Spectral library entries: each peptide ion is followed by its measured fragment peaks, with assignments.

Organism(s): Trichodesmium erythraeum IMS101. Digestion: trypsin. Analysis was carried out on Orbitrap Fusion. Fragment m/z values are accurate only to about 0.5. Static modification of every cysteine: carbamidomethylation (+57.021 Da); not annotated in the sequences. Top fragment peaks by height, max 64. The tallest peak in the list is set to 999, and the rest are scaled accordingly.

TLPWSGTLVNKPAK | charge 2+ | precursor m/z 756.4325
129.02 (312) (y1-H2O)
136.15 (228)
159.14 (191) (imm(W))
167.06 (219)
187.17 (723) (a2)
226.09 (230)
243.09 (287)
256.12 (555)
260.01 (216)
284.15 (474) (a3)
285.15 (206)
291.08 (223)
315.20 (415) (y3)
371.16 (224)
411.14 (198)
478.13 (185)
485.22 (217)
488.21 (180)
493.17 (224)
503.19 (633)
504.26 (321)
511.18 (211)
527.16 (238)
537.24 (355)
549.18 (243)
557.26 (329) (y5)
569.26 (281)
576.22 (209)
592.75 (213)
601.29 (193)
649.33 (607) (y12++)
649.88 (431)
656.42 (208) (y6)
668.32 (379)
679.67 (181)
707.12 (285)
712.40 (207)
724.38 (261)
743.86 (190)
744.46 (327)
763.24 (195)
769.48 (176) (y7)
776.33 (362)
810.14 (333)
840.37 (212)
855.36 (298)
862.34 (259)
871.41 (230)
889.38 (342)
927.51 (328) (y9)
935.37 (249)
936.47 (232)
983.41 (196)
996.54 (195) (y10-H2O)
1001.41 (324)
1009.44 (414)
1010.43 (300)
1014.55 (999) (y10)
1015.50 (421) (y10 isotope)
1124.54 (212)
1200.61 (253) (y11)
1201.60 (218) (y11 isotope)
1297.68 (259) (y12)
1298.67 (204) (y12 isotope)
Probability correct: 99%

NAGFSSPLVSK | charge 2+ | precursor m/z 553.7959
129.01 (566) (y1-H2O)
130.20 (354)
136.06 (292)
141.03 (203)
143.10 (241)
147.10 (178) (y1)
158.09 (999) (a2)
169.10 (251) (b2-NH3)
175.06 (200)
183.13 (208)
186.07 (923) (b2)
212.07 (224)
223.15 (247)
226.12 (452) (b3-NH3)
234.16 (299) (y2)
235.08 (225)
243.07 (228) (b3)
244.08 (368)
251.15 (278)
266.16 (289)
272.14 (204) (y5++)
285.10 (218)
333.15 (282) (y3)
345.16 (226)
397.21 (249)
402.27 (214)
414.10 (177)
415.22 (183)
421.00 (177)
424.23 (199)
462.26 (195)
488.23 (210)
496.68 (181)
507.29 (178)
519.25 (211)
529.11 (174)
543.32 (611) (y5)
544.25 (233) (y5 isotope)
571.18 (241)
572.30 (208)
586.23 (228)
594.22 (192)
616.29 (200)
618.26 (177)
630.36 (369) (y6)
631.37 (318)
647.32 (184)
668.27 (327)
675.33 (289)
694.31 (192)
699.34 (176) (y7-H2O)
700.29 (253)
714.40 (185)
717.38 (658) (y7)
718.30 (319) (y7 isotope)
730.31 (419)
731.42 (194)
843.42 (185)
893.38 (187)
905.34 (306)
906.48 (216)
921.44 (760) (y9)
922.42 (207) (y9 isotope)
1002.58 (295)
Probability correct: 99%

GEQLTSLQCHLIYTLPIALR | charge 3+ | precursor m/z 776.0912
136.04 (120) (imm(Y))
159.04 (236) (a2)
175.11 (193) (y1)
187.10 (350) (b2)
214.12 (119)
234.13 (124)
251.14 (170)
285.15 (122) (y5++)
298.11 (142) (b3-NH3)
315.14 (344) (b3)
395.24 (118)
398.21 (140)
415.19 (112)
428.18 (190) (b4)
430.17 (139)
472.30 (120) (y4)
552.34 (181) (y5-NH3)
569.33 (979) (y5)
570.41 (303) (y5 isotope)
571.32 (189)
582.72 (176)
584.34 (124)
598.26 (123) (b6-H2O)
626.22 (155)
652.19 (124)
655.33 (125) (y11++)
678.78 (130)
682.41 (289) (y6)
683.47 (133) (y6 isotope)
710.29 (120)
710.77 (200)
711.31 (122) (b7-H2O)
716.24 (145)
727.30 (138)
735.89 (117) (y12++)
739.36 (204)
769.99 (172)
783.46 (373) (y7)
784.44 (270)
788.30 (236)
813.35 (123)
840.34 (125) (b8-NH3)
841.36 (128)
842.86 (111)
900.00 (236) (y15++)
946.49 (999) (y8)
947.54 (552) (y8 isotope)
948.47 (125)
949.96 (183)
950.38 (390) (y16++)
950.95 (182)
951.38 (116)
953.39 (142)
954.36 (148)
1007.07 (155)
1007.53 (240)
1059.58 (616) (y9)
1060.64 (626)
1061.58 (255)
1062.50 (141)
1172.70 (371) (y10)
1173.69 (443)
1309.70 (301) (y11)
1310.73 (219) (y11 isotope)
Probability correct: 99%